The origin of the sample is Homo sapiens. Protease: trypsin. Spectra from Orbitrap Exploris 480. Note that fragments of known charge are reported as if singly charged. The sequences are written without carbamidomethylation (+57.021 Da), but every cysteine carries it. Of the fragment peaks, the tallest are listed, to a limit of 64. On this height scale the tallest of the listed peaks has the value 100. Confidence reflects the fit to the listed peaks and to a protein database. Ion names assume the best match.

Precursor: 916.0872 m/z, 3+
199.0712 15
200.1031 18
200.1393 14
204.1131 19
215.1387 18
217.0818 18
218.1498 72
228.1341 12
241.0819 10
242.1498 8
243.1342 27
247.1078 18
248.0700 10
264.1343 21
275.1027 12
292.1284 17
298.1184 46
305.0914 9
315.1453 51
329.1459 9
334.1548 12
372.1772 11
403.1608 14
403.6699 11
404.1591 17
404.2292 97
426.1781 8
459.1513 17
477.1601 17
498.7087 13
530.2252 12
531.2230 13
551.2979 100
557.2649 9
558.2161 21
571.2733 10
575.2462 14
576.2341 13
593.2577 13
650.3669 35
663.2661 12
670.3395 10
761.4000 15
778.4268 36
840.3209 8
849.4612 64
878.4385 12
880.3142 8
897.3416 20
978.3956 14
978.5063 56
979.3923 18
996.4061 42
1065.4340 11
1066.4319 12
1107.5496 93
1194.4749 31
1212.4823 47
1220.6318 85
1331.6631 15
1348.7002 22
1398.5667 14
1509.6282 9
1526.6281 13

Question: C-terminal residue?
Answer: Lysine (K).

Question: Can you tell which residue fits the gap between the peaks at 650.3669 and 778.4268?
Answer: For a gap of 128.0599, the match is glutamine (Q), with residue mass 128.0586.

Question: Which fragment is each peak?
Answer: 218.1498 -> y2 +AK, 404.2292 -> y3 +W, 551.2979 -> y4 +F, 650.3669 -> y5 +V, 778.4268 -> y6 +Q, 849.4612 -> y7 +A, 978.5063 -> y8 +E, 1107.5496 -> y9 +E, 1220.6318 -> y10 +L, 1348.7002 -> y11 +Q, 292.1284 -> b2 +QY, 593.2577 -> b5 +N[+0.9840]SV, 840.3209 -> b7 +SC, 897.3416 -> b8 +G, 996.4061 -> b9 +V, 1212.4823 -> b11 +SE, 1398.5667 -> b12 +W, 1526.6281 -> b13 +Q, 200.1393 -> y2-H2O, 761.4000 -> y6-NH3, 1331.6631 -> y11-NH3, 275.1027 -> b2-NH3, 477.1601 -> b4-NH3, 575.2462 -> b5-H2O, 576.2341 -> b5-NH3, 663.2661 -> b6-NH3, 880.3142 -> b8-NH3, 978.3956 -> b9-H2O, 979.3923 -> b9-NH3, 1065.4340 -> b10-H2O, 1194.4749 -> b11-H2O, 264.1343 -> a2, 199.0712 -> internal SE-H2O, 200.1031 -> internal AQ, 215.1387 -> internal LE-CO, 217.0818 -> internal SE, 228.1341 -> internal QV, 242.1498 -> internal QL, 243.1342 -> internal LE, 248.0700 -> internal SC, 305.0914 -> internal SCG, 315.1453 -> internal WQ, 329.1459 -> internal EAQ, 334.1548 -> internal FW, 372.1772 -> internal LEE, 403.1608 -> internal SEW, 404.1591 -> internal VSCG, 531.2230 -> internal SEWQ, 1066.4319 -> b10-H2O iso1

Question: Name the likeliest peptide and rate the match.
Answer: QYN[+0.9840]SVSCGVSEWQLEEAQVFWAK
How sure: strong
Alternative assignments: none close

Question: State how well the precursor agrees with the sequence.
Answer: The theoretical value, m/z 916.0866, yields a relative error of +0.6 ppm.